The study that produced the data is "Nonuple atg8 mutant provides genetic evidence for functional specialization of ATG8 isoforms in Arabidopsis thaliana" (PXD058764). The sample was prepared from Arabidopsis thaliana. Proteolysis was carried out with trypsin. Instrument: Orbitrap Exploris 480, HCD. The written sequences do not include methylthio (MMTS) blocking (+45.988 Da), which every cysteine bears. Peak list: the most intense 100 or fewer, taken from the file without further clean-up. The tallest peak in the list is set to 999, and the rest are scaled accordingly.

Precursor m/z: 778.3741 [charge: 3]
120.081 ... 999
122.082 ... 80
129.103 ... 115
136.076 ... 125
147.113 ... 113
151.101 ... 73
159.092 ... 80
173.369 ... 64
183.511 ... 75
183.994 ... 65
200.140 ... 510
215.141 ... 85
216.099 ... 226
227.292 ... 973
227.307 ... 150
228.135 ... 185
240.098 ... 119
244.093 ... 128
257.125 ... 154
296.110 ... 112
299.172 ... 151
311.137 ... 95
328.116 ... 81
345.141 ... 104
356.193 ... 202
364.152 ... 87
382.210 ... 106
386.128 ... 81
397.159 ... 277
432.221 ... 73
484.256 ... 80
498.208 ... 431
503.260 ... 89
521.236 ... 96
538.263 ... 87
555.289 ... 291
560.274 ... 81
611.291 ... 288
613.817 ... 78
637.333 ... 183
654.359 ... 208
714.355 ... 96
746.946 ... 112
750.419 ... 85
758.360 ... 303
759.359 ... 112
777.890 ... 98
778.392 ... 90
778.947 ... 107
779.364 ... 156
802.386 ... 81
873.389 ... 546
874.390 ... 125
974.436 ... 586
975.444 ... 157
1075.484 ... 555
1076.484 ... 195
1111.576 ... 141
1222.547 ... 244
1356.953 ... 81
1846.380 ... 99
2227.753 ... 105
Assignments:
y1 +K: 147.113
y2 +C: 296.110
y3 +T: 397.159
y4 +T: 498.208
y5 +I: 611.291
y6 +F: 758.360
y7 +N[+0.9840]: 873.389
y8 +T: 974.436
y9 +T: 1075.484
y10 +F: 1222.547
b2 +NL: 228.135
b3 +Q: 356.193
b4 +Q: 484.256
b5 +A: 555.289
b6 +V: 654.359
b10: 1111.576
y1-H2O: 129.103
b5-NH3: 538.263
b6-NH3: 637.333
b7-NH3: 750.419
a2: 200.140
int. LT: 215.141
int. TN: 216.099
int. NE: 244.093
int. QQ: 257.125
int. QAV: 299.172
int. TNE: 345.141
int. TN[+0.9840]F: 364.152
F immonium: 120.081
y6 13C: 759.359
y7 13C: 874.390
y8 13C: 975.444
y9 13C: 1076.484
Proposed peptides:
1. NLQQAVLTNEFTTN[+0.9840]FITTCK	99%
Theoretical neutral mass: 2332.1079 Da | Precursor mass error: -3.2 ppm | Bond coverage: 15 of 19 | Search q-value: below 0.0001 | Protein match: Probable disease resistance protein At5g45490 (At5g45490, Q9FHI7) | Position in protein: 5-24 | Species: Arabidopsis thaliana | Precursor neutral mass: 2332.100 Da | Order not shown by the fragments: N1-L2, L7-E10